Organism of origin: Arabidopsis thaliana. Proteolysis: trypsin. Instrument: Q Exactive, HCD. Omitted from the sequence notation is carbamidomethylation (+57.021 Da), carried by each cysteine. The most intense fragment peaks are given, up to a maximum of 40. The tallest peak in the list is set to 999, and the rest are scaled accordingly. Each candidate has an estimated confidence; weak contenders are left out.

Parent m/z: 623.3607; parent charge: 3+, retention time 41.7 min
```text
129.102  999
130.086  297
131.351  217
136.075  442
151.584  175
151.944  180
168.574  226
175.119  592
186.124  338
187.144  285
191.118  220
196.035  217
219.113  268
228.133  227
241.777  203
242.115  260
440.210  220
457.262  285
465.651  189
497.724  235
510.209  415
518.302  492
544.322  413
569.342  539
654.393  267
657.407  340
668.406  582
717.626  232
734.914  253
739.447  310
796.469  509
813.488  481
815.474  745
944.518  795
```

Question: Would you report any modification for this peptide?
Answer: Negative.

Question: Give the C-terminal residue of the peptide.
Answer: Arginine [R].

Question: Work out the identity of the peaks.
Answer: 175.12 [y1], 544.32 [y5], 657.41 [y6], 815.47 [y8], 944.52 [y9], 569.34 [b5], 668.41 [b6], 739.45 [b7], 796.47 [b8], 518.30 [b10-H2O²⁺], 186.12 [internal GK], 228.13 [internal QV]

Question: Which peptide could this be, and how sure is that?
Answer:
* RAVELVAGKESAIAQVAR, probability 99%

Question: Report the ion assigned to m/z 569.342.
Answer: At m/z 569.342: b5, corresponding to the first 5 residues (RAVEL), charge 1+.